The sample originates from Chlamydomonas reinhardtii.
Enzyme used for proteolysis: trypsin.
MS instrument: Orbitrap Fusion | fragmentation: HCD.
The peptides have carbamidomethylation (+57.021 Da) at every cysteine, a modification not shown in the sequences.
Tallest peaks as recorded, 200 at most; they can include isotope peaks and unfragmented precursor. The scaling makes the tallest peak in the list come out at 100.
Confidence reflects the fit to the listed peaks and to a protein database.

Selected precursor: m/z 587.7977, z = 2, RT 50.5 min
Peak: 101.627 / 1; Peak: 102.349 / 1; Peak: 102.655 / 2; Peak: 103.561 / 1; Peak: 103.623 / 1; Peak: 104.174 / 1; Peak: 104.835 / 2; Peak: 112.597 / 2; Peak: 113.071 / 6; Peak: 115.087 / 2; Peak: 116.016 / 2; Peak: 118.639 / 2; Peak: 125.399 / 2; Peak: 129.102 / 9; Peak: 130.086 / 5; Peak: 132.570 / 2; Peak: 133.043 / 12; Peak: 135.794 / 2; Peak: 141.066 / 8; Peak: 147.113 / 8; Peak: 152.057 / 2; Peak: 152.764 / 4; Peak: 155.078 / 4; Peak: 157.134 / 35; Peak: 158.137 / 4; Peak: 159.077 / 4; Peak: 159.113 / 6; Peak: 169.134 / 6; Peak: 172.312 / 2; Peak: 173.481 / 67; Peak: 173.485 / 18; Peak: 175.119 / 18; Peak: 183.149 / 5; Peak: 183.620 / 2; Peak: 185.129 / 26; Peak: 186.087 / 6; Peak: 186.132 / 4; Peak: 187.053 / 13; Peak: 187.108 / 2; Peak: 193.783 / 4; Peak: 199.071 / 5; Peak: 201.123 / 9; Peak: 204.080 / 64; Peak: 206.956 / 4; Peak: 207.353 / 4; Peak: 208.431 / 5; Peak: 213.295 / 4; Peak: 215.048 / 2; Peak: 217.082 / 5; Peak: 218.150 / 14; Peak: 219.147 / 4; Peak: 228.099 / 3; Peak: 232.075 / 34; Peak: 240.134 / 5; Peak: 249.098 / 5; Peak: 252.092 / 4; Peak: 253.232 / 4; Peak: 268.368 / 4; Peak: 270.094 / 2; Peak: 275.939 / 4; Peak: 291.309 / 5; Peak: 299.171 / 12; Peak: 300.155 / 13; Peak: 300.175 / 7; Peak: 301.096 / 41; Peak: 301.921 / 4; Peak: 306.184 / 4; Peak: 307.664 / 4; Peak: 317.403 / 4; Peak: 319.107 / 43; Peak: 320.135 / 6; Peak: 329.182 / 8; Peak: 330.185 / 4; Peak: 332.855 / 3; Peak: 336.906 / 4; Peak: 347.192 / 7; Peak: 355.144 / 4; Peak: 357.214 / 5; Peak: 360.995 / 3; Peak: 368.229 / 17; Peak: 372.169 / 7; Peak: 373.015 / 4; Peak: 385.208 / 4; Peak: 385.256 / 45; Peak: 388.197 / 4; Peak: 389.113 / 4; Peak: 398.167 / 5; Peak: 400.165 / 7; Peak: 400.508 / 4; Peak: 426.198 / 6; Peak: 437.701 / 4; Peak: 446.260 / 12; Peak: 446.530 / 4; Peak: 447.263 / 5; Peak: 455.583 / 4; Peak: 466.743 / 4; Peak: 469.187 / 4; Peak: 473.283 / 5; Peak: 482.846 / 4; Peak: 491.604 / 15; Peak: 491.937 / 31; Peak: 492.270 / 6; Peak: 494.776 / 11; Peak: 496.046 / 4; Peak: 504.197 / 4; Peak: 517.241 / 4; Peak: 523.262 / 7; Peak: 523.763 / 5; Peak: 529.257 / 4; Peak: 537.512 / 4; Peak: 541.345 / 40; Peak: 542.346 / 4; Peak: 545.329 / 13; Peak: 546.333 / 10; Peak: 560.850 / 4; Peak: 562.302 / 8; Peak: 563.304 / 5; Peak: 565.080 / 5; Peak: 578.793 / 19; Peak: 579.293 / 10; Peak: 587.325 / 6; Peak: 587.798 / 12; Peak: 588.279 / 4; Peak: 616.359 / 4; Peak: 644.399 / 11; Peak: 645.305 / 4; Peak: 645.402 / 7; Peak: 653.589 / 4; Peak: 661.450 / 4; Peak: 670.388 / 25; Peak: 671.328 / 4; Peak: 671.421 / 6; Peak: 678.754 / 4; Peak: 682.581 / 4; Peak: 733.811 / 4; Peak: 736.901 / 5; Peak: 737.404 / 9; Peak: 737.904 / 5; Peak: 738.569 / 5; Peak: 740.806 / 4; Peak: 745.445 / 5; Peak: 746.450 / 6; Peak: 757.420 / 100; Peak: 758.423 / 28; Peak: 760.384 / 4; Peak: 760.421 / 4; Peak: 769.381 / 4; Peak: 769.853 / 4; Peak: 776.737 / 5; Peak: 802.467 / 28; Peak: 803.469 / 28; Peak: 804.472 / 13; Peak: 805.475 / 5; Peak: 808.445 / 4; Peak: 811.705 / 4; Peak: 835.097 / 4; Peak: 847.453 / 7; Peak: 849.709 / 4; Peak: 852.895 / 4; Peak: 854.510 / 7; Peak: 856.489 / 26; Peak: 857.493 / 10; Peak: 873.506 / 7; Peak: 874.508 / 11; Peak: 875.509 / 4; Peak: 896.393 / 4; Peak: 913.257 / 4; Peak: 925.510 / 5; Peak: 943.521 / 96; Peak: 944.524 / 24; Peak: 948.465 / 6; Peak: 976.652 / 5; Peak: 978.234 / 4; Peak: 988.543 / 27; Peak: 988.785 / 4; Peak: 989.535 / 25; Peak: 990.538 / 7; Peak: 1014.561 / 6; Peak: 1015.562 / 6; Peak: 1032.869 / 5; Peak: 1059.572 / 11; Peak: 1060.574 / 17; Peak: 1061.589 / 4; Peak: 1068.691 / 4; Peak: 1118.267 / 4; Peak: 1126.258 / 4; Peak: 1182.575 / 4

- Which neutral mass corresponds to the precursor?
  Mass (neutral) 1173.581 Da, computed as (m/z − 1.00728) × 2.

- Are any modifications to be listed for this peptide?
  None.

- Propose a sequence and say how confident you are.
  CASVSEGVPLR - near certain

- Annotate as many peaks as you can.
  a(1)+ = 133.043, int(AS-H2O) = 141.066, int(AS) = 159.077, int(SV-CO) = 159.113, y(1)+ = 175.119, int(SV) = 187.108, int(SE-H2O) = 199.071, a(2)+ = 204.080, int(SE) = 217.082, b(2)+ = 232.075, b(3)-H2O+ = 301.096, b(3)+ = 319.107, y(3)-NH3+ = 368.229, y(3)+ = 385.256, b(4)-H2O+ = 400.165, y(5)+ = 541.345, y(5)+ iso1 = 542.346, prec-H2O++ = 578.793, prec-H2O++ iso1 = 579.293, prec++ = 587.798, y(6)+ = 670.388, y(7)+ = 757.420, y(7)+ iso1 = 758.423, y(8)+ = 856.489, y(8)+ iso1 = 857.493, y(9)-H2O+ = 925.510, y(9)+ = 943.521, y(9)+ iso1 = 944.524, y(10)+ = 1014.561, y(10)+ iso1 = 1015.562
Probably mixed in: IANAGTVVVEAK [z=2] - y(1)+ = 147.113, b(2)+ = 185.129, y(2)+ = 218.150, b(3)+ = 299.171, y(3)+ = 347.192, y(4)+ = 446.260, y(5)+ = 545.329, y(6)+ = 644.399, y(7)+ = 745.445, y(8)+ = 802.467, y(9)+ = 873.506